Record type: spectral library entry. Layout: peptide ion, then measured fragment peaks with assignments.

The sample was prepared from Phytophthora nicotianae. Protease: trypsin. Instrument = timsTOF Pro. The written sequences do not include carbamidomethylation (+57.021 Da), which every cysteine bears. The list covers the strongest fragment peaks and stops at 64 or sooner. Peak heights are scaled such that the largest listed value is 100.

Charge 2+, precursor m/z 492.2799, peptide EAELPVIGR
245.137 3
284.127 1
312.121 3 b3-H2O
330.128 7 b3
345.235 4
356.192 2
365.181 2
397.216 4
415.219 2
425.204 9 b4-H2O
444.292 2 y4
452.971 2
461.751 2
497.350 2
523.329 7
541.348 100 y5
542.360 4
544.683 1
546.134 1
557.222 1
564.310 3
573.338 1
574.332 3
579.360 3
595.336 2
604.301 3
610.285 3
612.333 2
619.278 3
621.322 3 b6-H2O
627.326 2
637.452 3
638.189 2
650.308 2
654.435 8 y6
654.822 1
659.331 2
684.446 3
783.475 17 y7
784.781 1
793.864 2
841.769 3
896.506 2
912.464 1
993.465 1
Chance of being right: 0.99